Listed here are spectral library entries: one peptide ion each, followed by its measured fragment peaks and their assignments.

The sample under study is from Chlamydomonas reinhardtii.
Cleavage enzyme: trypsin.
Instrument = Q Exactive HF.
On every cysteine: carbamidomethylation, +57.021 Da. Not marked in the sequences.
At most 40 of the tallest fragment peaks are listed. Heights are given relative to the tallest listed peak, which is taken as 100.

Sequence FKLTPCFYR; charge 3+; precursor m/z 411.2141
120.081 14 imm F
129.102 8
133.043 3 imm C(cam)
136.076 4 imm Y
158.092 2 y1-NH3
175.119 11 y1
206.092 2
210.025 3
224.176 2
229.166 3
230.096 3
231.658 2
239.089 3
252.170 3
254.150 3
271.179 3
276.170 5 b2
280.111 3
283.144 6 int. FY-CO
311.138 2 int. FY
315.239 3
321.156 9 y2-NH3
327.201 2
338.182 26 y2
343.234 4 int. KLT
353.217 5
366.117 2
371.232 21
371.671 12 y5 2+
373.221 2
381.138 4
485.250 100 y3
490.305 22 b4
553.370 2
615.200 3
628.253 10 y4-NH3
645.279 100 y4
742.330 43 y5
821.367 6
843.370 9
Estimated confidence: 0.99